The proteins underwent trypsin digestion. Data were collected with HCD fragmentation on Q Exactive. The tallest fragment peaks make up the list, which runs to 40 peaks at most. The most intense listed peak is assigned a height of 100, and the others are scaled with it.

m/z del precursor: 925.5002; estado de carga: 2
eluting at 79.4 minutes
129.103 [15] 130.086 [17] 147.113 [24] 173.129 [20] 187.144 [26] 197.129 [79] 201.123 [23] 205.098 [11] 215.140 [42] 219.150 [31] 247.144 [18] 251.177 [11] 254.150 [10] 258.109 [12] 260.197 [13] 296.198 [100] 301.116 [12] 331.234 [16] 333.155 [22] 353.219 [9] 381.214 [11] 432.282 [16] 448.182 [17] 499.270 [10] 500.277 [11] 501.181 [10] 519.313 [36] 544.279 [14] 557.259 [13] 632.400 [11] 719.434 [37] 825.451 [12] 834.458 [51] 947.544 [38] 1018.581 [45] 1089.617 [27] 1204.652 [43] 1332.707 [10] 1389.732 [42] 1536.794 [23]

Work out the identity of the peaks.
y1 147.11, y2 260.20, y3 331.23, y4 432.28, y5 519.31, y6 632.40, y7 719.43, y8 834.46, y9 947.54, y10 1018.58, y11 1089.62, y12 1204.65, y13 1332.71, y14 1389.73, y15 1536.79, b2 215.14, y1-H2O 129.10, y1-NH3 130.09, b2-H2O 197.13, b3-H2O 296.20, a2 187.14, int(TV-CO) 173.13, int(TV) 201.12, int(FG) 205.10, int(VF-CO) 219.15, int(VF) 247.14, int(DAA) 258.11, int(GQD) 301.12, int(FGQ) 333.16, int(FGQD) 448.18

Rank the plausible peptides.
LTVFGQDAAIDSLSTAIK [0.99]